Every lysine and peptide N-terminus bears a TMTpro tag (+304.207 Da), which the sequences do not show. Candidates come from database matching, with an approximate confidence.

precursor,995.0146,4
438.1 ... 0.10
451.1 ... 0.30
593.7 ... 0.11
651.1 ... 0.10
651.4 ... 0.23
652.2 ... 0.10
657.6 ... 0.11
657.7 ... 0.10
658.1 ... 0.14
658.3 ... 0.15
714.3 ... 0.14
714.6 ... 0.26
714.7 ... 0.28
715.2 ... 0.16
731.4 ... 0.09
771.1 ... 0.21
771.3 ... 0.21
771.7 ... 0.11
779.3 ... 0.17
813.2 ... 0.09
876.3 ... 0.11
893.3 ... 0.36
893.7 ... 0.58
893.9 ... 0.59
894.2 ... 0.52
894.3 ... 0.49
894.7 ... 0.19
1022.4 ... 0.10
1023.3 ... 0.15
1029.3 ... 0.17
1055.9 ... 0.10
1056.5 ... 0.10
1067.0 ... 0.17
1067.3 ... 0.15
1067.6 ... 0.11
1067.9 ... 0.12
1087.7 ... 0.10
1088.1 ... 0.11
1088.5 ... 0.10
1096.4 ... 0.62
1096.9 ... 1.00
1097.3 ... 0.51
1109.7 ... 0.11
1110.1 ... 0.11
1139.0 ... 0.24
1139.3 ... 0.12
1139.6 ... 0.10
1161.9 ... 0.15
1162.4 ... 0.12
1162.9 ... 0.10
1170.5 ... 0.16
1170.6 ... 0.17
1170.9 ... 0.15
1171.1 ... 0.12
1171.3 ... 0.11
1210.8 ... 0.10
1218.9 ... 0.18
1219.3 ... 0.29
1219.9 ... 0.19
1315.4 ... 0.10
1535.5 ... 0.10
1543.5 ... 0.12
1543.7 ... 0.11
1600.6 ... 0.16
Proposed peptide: EQQN(+0.98)AFYEILNMPNLNEEQRNGFIQSLK (15%); or EQ(+0.98)QNAFYEILNMPNLNEEQRNGFIQSLK (5%); or EQQ(+0.98)NAFYEILNMPNLNEEQRNGFIQSLK (5%); or EQQNAFYEILNMPNLNEEQRN(+0.98)GFIQSLK (5%)
Localization is not certain.
Peak annotations (best match):
438.1 ... 0.10 ?
451.1 ... 0.30 y1
593.7 ... 0.11 ?
651.1 ... 0.10 ?
651.4 ... 0.23 y3
652.2 ... 0.10 ?
657.6 ... 0.11 ?
657.7 ... 0.10 ?
658.1 ... 0.14 ?
658.3 ... 0.15 ?
714.3 ... 0.14 ?
714.6 ... 0.26 ?
714.7 ... 0.28 ?
715.2 ... 0.16 ?
731.4 ... 0.09 ?
771.1 ... 0.21 ?
771.3 ... 0.21 ?
771.7 ... 0.11 ?
779.3 ... 0.17 y4
813.2 ... 0.09 ?
876.3 ... 0.11 b5
893.3 ... 0.36 ?
893.7 ... 0.58 ?
893.9 ... 0.59 b12 2+
894.2 ... 0.52 ?
894.3 ... 0.49 ?
894.7 ... 0.19 ?
1022.4 ... 0.10 y6-NH3
1023.3 ... 0.15 b6
1029.3 ... 0.17 ?
1055.9 ... 0.10 b15 2+
1056.5 ... 0.10 ?
1067.0 ... 0.17 ?
1067.3 ... 0.15 ?
1067.6 ... 0.11 ?
1067.9 ... 0.12 ?
1087.7 ... 0.10 ?
1088.1 ... 0.11 ?
1088.5 ... 0.10 ?
1096.4 ... 0.62 y7 or y16 2+
1096.9 ... 1.00 ?
1097.3 ... 0.51 ?
1109.7 ... 0.11 ?
1110.1 ... 0.11 ?
1139.0 ... 0.24 ?
1139.3 ... 0.12 y26 3+
1139.6 ... 0.10 ?
1161.9 ... 0.15 y17 2+
1162.4 ... 0.12 ?
1162.9 ... 0.10 ?
1170.5 ... 0.16 ?
1170.6 ... 0.17 ?
1170.9 ... 0.15 ?
1171.1 ... 0.12 ?
1171.3 ... 0.11 ?
1210.8 ... 0.10 y8
1218.9 ... 0.18 y18 2+
1219.3 ... 0.29 ?
1219.9 ... 0.19 ?
1315.4 ... 0.10 b8
1535.5 ... 0.10 ?
1543.5 ... 0.12 b23 2+
1543.7 ... 0.11 ?
1600.6 ... 0.16 ?

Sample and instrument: Source organism: Homo sapiens. Recorded for this sample: material: pluripotent stem cell chromatin; extract: anti-PCGF3+5 chromatin immunoprecipitation (RIME). Protein cleavage by trypsin. Instrument used: Orbitrap Fusion Lumos. Fragmentation used: CID. Fragment m/z values are accurate only to about 0.5.